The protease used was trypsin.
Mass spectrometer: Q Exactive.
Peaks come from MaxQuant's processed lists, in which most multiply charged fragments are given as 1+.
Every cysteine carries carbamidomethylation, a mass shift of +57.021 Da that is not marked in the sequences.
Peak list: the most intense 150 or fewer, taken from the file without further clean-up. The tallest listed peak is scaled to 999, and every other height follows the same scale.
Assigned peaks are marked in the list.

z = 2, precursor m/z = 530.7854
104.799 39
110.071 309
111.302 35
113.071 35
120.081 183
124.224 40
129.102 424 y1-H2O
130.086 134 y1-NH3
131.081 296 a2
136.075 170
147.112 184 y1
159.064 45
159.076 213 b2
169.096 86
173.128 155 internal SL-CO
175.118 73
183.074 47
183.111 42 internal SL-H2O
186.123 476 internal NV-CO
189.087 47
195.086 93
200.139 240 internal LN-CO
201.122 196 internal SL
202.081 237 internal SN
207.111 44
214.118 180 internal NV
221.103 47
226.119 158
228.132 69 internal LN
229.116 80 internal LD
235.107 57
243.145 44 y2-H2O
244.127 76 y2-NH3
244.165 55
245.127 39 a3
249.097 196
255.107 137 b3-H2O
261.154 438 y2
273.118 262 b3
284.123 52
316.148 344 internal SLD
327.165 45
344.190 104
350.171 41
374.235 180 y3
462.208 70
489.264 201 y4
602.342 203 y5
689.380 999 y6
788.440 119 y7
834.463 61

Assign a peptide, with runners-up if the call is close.
ASNVSLDLNK
Confidence in the match: 99%

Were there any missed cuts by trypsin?
No missed cleavages.